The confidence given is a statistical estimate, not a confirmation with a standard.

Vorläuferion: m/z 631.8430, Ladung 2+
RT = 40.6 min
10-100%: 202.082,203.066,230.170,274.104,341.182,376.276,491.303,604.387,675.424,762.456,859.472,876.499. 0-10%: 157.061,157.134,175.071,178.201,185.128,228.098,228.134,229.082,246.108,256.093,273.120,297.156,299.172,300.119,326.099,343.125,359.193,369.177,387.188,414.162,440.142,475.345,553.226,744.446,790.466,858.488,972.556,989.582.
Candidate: SDALNSAIDK(tmt)
Posterior probability: 0.99
Could also be: -
Molecular formula: C50[13C]4H92N13[15N]O20
Theoretical neutral mass: 1261.6717 Da
Explained intensity: 91%
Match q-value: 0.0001
From protein: Catenin alpha-1 (Ctnna1, P26231)
Location: 361-370
Species: Mus musculus
Order taken from the database: S1-D2
Matched peaks:
mz,ion
157.134,internal-AL-CO
175.071,a2
185.128,internal-AL
202.082,internal-NS
203.066,b2
228.134,internal-LN
230.170,tag ion
246.108,a3
256.093,b3-H2O
273.120,internal-NSA
274.104,b3
299.172,internal-ALN
359.193,a4
369.177,b4-H2O
376.276,y1
387.188,b4
491.303,y2
604.387,y3
675.424,y4
744.446,y5-H2O
762.456,y5
858.488,y6-H2O
859.472,y6-NH3
876.499,y6
972.556,y7-NH3
989.582,y7

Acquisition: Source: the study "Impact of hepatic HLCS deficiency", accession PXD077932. The biological material was derived from Mus musculus. Conditions of this sample: run type: fraction series; material: liver; genotype: Hlcs floxed; time: 24 h fasted; tmt mix: eGFP-injected control and iCre-injected Hlcs liver knockout; fraction: 8. The proteins underwent trypsin digestion. Run on Orbitrap Fusion Lumos, fragmented with HCD.